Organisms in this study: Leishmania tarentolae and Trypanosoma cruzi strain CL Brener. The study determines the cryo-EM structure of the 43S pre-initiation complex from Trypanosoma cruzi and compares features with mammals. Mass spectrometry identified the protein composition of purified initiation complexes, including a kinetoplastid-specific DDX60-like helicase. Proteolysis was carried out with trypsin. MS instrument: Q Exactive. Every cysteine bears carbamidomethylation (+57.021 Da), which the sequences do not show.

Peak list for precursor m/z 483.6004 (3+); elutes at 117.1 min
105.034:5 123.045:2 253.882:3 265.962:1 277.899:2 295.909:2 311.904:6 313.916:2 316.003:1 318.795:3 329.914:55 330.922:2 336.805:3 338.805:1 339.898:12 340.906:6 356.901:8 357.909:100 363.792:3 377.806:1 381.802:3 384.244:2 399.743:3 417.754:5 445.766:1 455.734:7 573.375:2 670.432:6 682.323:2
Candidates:
* YKGFDAPPALTLR | 0.90
Theoretical neutral mass: 1447.7823 Da; Mass error: -2.1 ppm; Share of listed intensity explained: 5%; Bonds covered: 3 of 12; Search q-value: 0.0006
Identified fragments:
105.034 5 n/a
123.045 2 n/a
253.882 3 n/a
265.962 1 n/a
277.899 2 n/a
295.909 2 n/a
311.904 6 n/a
313.916 2 n/a
316.003 1 n/a
318.795 3 n/a
329.914 55 n/a
330.922 2 n/a
336.805 3 n/a
338.805 1 n/a
339.898 12 n/a
340.906 6 n/a
356.901 8 n/a
357.909 100 n/a
363.792 3 n/a
377.806 1 n/a
381.802 3 n/a
384.244 2 y7^2+
399.743 3 n/a
417.754 5 n/a
445.766 1 n/a
455.734 7 n/a
573.375 2 y5
670.432 6 y6
682.323 2 b6